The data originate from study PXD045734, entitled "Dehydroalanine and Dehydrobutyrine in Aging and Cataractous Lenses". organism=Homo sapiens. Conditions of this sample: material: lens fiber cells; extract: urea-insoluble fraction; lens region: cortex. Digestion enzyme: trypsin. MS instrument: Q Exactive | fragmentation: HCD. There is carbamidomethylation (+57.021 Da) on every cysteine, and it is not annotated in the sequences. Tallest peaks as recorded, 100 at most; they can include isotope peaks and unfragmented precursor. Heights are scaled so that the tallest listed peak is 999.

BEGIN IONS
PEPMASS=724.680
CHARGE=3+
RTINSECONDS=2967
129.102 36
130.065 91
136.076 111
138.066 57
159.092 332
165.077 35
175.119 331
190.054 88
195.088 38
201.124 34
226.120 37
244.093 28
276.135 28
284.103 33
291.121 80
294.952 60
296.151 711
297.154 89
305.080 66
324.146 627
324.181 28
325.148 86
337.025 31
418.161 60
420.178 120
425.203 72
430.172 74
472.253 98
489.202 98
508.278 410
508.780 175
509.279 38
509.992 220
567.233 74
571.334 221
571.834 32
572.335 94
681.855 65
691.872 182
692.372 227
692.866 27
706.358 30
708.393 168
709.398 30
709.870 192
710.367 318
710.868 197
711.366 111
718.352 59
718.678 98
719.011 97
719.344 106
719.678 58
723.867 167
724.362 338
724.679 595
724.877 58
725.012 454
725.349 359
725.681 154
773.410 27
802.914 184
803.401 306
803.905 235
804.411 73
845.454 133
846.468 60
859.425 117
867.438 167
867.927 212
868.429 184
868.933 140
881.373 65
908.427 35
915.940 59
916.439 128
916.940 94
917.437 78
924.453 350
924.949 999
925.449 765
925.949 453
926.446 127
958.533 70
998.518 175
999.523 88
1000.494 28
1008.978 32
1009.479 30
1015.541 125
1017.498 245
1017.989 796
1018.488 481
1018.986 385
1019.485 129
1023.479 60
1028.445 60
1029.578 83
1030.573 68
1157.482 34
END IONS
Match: HWNEWGAFQ[+0.9840]PQMQSLRR
P(correct): 98%
Molecular formula: C97H138N30O26S
Explained intensity: 72%
Bonds covered: 10 of 16
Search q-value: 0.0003
Taxon: Homo sapiens
Ion assignments: 159.092 imm. W, 175.119 y1, 201.124 int(SL), 226.120 int(PQ), 244.093 int(NE), 276.135 int(GAF), 296.151 a2, 297.154 a2 isotope, 324.146 b2, 325.148 b2 isotope, 420.178 b3-H2O, 430.172 int(WNE), 508.278 y8++, 508.780 y8++ isotope, 509.279 y8++ 2nd isotope, 567.233 b4, 681.855 y11++, 710.367 y12++, 710.868 y12++ isotope, 711.366 y12++ 2nd isotope, 718.678 precursor-H2O+++, 719.011 precursor-H2O+++ isotope, 719.344 precursor-H2O+++ 2nd isotope, 719.678 precursor-H2O+++ 3rd isotope, 724.679 precursor+++, 725.012 precursor+++ isotope, 725.349 precursor+++ 2nd isotope, 725.681 precursor+++ 3rd isotope, 773.410 y6-NH3, 803.401 y13++, 803.905 y13++ isotope, 804.411 y13++ 2nd isotope, 867.927 y14++, 868.429 y14++ isotope, 868.933 y14++ 2nd isotope, 881.373 b7, 915.940 y15-H2O++, 916.439 y15-NH3++, 916.940 y15-NH3++ isotope, 917.437 y15-NH3++ 2nd isotope, 924.949 y15++, 925.449 y15++ isotope, 925.949 y15++ 2nd isotope, 926.446 y15++ 3rd isotope, 998.518 y8-NH3, 999.523 y8-NH3 isotope, 1008.978 y16-H2O++, 1009.479 y16-H2O++ isotope, 1015.541 y8, 1017.989 y16++, 1018.488 y16++ isotope, 1018.986 y16++ 2nd isotope, 1019.485 y16++ 3rd isotope, 1028.445 b8, 1157.482 b9